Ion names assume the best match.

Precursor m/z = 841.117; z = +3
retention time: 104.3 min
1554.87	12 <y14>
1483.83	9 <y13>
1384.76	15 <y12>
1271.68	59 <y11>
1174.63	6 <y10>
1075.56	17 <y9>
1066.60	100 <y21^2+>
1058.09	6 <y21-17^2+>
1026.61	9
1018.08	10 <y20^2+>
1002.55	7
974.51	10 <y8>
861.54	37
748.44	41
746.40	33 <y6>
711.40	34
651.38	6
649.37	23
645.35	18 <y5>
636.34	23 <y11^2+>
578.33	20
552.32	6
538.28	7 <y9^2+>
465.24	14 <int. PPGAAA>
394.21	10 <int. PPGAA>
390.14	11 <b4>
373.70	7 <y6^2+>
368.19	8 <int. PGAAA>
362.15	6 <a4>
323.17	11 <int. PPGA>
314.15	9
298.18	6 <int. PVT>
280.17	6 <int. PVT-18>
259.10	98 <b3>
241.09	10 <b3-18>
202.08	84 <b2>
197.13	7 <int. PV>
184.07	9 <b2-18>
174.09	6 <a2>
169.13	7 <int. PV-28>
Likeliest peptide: NSGMPPGAAAIAVLPVTLDTPMNRK - 99%
Formula: C109H185N31O33S2; Calculated mass: 2520.3192 Da; Share of listed intensity explained: 77%; Bond coverage: 13 of 24; Taxon: Mus musculus; Precursor neutral mass: 2520.329 Da; Residues the ladder does not order: N1-S2, P6-I11, L18-D19, P21-K25

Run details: Organism of origin: Mus musculus. Sample conditions: strain: C57BL/10J; extract: SDS lysate, MED FASP LysC and trypsin digest. Cleavage enzyme: trypsin. Peptides were fragmented with HCD and the spectra were recorded on Q Exactive HF.